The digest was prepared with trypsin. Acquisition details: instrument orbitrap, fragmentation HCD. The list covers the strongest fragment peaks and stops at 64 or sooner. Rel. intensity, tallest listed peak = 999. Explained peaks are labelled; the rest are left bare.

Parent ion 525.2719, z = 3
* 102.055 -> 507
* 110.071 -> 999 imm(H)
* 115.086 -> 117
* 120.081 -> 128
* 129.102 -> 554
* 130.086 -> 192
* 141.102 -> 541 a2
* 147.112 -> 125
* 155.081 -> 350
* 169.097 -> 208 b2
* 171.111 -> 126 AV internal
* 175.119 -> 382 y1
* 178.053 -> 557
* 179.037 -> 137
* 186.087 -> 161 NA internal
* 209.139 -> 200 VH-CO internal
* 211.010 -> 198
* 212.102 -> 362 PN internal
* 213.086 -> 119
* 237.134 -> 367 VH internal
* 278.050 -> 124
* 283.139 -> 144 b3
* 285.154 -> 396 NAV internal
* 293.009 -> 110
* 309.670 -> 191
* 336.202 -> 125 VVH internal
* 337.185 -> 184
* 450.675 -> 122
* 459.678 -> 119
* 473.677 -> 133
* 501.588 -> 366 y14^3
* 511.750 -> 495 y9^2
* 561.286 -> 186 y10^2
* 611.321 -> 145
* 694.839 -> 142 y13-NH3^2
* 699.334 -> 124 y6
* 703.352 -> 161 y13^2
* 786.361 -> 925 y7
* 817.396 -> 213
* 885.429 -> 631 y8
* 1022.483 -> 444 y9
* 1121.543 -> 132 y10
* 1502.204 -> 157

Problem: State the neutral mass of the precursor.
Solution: The neutral mass is 1572.794 Da, from (m/z − 1.00728) × 3.

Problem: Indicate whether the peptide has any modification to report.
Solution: Yes. Reportable: carbamidomethylation on C10.

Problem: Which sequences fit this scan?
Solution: APNAVVHVSC[Carbamidomethyl]GHVAR
Posterior probability: 99%